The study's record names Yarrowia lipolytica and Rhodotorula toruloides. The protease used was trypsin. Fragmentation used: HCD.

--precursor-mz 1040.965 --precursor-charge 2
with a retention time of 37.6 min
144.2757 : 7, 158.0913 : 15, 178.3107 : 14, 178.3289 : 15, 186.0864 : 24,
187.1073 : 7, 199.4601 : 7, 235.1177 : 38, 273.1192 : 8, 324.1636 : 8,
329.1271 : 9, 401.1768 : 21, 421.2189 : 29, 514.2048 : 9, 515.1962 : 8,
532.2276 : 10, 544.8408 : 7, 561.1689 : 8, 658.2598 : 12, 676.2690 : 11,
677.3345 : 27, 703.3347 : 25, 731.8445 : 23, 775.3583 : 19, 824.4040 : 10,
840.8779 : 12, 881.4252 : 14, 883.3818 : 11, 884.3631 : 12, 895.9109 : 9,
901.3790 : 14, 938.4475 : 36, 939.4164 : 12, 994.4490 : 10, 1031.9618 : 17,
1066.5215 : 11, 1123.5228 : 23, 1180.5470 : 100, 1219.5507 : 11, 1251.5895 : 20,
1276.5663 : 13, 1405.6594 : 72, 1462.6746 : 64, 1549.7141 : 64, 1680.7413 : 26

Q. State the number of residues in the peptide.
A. 23 residues in total.

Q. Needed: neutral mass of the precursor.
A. Taking the proton mass 1.00728 off the m/z and then multiplying by 2 gives 2079.915 Da.

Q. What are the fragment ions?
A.
1180.5470: y13
1405.6594: y16
1462.6746: y17
1549.7141: y18
235.1177: internal PH
938.4475: y10
421.2189: y4
677.3345: y7
1680.7413: y19
703.3347: y16^2
186.0864: b2
1123.5228: y12
731.8445: y17^2
401.1768: b4
1251.5895: y14
775.3583: y18^2
1031.9618: precursor-H2O^2
158.0913: a2
901.3790: b10
881.4252: y9
658.2598: b7-H2O
840.8779: y19^2
884.3631: b10-NH3
676.2690: b7
824.4040: y8
895.9109: y20-H2O^2
514.2048: b5-H2O
273.1192: b3
515.1962: b5-NH3
324.1636: y3
187.1073: y2

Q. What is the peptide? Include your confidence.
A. NASQMSGPGAGGQGGFGAQPHPA
P(correct): 99%
Other candidates: none

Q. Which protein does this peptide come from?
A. FGENESH: predicted gene_5.276 protein (FGENESH: predicted gene_5.276, A0A0K3CEA1, Rhodotorula toruloides), residues 265 to 287.